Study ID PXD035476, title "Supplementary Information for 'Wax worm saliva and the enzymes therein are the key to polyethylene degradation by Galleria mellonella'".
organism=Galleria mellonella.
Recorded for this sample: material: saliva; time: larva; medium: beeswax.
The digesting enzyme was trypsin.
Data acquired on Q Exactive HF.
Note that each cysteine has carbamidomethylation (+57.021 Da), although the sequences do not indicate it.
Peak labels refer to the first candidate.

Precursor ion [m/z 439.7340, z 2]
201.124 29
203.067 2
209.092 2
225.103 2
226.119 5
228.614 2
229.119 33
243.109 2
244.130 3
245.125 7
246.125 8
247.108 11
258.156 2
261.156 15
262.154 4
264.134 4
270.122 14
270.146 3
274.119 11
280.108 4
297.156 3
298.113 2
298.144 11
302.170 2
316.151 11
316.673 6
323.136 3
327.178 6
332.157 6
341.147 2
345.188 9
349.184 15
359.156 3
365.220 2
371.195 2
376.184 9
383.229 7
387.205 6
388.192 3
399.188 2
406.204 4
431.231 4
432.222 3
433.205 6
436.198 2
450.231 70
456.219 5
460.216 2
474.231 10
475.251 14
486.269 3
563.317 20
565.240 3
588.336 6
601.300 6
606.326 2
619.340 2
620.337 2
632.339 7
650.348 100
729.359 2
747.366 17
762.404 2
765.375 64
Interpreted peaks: y2 +SR (262.154) | y3 +S (349.184) | y4 +T (450.231) | y5 +L (563.317) | y6 +S (650.348) | y7 +D (765.375) | b2 +LD (229.119) | b3 +S (316.151) | y2-NH3 (245.125) | y3-NH3 (332.157) | y4-H2O (432.222) | y4-NH3 (433.205) | y6-H2O (632.339) | y6-H2O++ (316.673) | y7-H2O (747.366) | b3-H2O (298.144) | a2 (201.124) | int. DS (203.067) | int. SLT (302.170)
Interpretation: LDSLTSSR
Chance of being right: 0.99
Modifications: none
Molecular formula: C35H63N11O15
Theoretical neutral mass: 877.4505 Da
Precursor mass error: +3.3 ppm
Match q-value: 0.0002
Measured neutral mass: 877.453 Da